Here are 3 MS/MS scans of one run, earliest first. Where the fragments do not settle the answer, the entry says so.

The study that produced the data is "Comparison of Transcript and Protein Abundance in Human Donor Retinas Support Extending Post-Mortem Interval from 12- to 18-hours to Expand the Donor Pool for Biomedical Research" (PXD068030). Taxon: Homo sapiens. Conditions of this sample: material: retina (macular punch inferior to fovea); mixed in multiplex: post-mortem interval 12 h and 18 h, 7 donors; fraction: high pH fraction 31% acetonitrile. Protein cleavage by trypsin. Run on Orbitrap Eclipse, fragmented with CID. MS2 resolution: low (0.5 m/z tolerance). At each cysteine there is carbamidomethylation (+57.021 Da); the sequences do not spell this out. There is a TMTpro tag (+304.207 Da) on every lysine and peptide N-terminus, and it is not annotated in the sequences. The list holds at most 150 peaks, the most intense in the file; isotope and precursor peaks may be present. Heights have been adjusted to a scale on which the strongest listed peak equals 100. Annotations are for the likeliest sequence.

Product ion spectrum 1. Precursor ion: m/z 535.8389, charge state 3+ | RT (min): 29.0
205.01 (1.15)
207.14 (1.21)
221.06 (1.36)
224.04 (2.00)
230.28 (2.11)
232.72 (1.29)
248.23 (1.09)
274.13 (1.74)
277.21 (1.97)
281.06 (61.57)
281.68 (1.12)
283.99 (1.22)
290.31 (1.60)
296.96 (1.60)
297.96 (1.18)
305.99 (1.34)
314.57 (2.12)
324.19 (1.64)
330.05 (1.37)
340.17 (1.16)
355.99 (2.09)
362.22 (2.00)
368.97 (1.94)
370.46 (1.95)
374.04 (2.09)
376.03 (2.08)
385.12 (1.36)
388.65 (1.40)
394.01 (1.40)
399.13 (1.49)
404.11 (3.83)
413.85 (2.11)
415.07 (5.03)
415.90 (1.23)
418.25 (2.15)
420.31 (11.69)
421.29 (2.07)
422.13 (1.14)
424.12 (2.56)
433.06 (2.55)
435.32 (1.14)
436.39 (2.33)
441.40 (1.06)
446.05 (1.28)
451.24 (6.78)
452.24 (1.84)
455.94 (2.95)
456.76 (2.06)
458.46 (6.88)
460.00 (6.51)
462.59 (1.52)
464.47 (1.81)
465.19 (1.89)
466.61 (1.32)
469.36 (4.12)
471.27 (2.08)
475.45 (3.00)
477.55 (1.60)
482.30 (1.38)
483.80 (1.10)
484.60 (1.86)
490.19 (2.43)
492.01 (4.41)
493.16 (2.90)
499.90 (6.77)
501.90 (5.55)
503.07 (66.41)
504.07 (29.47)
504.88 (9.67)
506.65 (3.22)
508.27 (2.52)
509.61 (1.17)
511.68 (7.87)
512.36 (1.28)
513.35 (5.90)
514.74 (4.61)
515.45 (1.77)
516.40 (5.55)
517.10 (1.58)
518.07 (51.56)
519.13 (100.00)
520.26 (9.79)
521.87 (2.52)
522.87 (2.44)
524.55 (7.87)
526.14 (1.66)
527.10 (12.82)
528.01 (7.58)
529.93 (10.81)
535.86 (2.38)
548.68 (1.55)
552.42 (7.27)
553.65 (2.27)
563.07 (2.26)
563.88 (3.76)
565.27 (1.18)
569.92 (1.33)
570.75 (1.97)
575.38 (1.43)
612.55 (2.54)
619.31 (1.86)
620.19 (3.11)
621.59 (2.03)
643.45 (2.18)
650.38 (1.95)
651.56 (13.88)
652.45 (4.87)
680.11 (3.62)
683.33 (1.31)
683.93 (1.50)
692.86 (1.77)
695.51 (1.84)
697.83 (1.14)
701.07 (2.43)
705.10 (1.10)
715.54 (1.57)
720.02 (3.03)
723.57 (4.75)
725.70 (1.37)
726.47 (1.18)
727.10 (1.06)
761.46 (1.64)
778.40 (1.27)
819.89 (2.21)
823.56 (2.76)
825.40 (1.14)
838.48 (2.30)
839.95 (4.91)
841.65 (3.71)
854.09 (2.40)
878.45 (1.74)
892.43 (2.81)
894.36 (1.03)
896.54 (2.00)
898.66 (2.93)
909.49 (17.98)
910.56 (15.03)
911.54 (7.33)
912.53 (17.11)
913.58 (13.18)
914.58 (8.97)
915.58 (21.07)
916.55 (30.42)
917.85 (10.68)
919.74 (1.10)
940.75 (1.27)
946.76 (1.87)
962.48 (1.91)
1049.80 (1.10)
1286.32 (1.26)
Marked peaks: nothing assigned
Top hit: no peptide assigned

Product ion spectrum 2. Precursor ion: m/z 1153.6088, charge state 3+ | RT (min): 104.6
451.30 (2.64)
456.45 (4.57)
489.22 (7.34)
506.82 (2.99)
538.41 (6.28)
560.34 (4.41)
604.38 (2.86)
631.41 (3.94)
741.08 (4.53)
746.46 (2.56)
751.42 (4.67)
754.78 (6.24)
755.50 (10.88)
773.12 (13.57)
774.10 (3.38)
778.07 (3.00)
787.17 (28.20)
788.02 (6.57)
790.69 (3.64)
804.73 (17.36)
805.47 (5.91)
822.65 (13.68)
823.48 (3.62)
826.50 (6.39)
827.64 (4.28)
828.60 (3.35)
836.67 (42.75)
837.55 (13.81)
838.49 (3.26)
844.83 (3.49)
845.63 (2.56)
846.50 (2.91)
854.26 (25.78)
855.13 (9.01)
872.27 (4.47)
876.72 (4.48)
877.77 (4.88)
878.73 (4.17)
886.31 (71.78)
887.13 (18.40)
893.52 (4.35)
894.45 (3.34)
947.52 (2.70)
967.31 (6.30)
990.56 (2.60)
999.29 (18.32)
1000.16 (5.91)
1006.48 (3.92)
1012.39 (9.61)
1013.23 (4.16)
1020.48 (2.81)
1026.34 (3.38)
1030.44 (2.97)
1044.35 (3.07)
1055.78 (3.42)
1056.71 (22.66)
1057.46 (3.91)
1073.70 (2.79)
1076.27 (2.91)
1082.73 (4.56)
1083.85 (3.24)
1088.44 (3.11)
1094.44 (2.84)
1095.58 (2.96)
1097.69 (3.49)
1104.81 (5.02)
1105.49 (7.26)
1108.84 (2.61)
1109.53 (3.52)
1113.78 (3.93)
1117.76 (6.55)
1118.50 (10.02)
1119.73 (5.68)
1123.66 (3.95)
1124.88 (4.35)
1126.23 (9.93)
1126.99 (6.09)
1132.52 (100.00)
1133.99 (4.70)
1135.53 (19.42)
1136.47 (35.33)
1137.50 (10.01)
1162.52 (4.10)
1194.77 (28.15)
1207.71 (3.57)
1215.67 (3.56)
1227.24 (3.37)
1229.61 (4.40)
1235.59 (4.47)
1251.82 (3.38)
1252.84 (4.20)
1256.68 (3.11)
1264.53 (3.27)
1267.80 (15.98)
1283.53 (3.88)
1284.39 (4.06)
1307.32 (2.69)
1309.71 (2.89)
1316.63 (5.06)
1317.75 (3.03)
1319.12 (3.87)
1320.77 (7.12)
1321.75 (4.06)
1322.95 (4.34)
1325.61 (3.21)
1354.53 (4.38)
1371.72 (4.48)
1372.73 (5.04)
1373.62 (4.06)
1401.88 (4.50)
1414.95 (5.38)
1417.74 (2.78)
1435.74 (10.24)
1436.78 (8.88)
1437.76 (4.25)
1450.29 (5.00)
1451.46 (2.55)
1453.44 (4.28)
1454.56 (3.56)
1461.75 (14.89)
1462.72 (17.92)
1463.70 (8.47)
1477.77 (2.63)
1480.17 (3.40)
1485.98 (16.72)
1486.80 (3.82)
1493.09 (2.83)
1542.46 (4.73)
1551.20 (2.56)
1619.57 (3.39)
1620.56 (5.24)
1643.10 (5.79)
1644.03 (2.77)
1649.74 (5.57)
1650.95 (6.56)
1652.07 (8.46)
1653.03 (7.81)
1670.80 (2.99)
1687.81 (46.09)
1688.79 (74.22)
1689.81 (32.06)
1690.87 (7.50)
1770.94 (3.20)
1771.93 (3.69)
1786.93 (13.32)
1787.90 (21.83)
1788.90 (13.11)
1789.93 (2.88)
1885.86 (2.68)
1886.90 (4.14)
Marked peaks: nothing assigned
Top hit: unknown

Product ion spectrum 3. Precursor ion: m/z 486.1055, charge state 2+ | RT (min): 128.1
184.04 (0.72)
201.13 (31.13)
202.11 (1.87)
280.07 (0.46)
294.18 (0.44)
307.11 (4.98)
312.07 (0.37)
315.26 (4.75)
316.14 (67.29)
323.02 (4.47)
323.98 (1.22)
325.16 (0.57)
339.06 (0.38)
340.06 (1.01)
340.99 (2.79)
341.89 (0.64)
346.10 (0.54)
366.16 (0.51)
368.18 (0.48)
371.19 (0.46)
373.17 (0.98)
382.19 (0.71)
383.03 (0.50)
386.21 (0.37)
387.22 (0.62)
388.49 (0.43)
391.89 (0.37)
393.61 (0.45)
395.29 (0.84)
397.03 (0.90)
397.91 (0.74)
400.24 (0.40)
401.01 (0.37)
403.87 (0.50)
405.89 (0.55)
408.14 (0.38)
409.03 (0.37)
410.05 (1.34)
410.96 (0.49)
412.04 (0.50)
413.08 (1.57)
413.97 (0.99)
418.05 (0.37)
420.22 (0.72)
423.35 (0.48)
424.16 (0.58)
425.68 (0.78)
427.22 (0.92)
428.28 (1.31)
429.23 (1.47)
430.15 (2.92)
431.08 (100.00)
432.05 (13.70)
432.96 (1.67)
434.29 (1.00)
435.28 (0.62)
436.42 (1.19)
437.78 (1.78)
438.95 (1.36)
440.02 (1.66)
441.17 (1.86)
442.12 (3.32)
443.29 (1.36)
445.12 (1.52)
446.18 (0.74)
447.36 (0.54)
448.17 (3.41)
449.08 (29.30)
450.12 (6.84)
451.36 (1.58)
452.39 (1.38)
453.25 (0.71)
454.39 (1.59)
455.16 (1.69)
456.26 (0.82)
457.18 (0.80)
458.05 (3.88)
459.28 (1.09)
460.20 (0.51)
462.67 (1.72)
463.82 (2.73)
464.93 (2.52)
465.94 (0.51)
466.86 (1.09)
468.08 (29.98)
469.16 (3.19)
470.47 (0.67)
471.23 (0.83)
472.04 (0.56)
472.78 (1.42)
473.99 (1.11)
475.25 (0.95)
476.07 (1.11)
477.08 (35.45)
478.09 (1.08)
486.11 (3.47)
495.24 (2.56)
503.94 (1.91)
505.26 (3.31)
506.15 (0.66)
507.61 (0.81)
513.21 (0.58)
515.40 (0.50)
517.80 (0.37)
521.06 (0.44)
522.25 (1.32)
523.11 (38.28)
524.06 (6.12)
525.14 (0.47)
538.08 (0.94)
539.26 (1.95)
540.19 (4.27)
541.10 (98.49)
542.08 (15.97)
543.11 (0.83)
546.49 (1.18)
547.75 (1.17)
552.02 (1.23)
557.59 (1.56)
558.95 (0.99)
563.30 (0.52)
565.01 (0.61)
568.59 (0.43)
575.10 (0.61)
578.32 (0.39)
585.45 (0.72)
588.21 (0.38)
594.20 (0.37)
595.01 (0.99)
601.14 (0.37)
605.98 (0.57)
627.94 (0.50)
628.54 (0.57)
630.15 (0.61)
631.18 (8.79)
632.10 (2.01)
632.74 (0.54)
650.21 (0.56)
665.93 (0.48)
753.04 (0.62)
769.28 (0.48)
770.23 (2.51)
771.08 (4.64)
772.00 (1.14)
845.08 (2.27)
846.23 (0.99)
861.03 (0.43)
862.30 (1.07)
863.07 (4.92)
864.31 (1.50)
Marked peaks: nothing assigned
Top hit: unidentified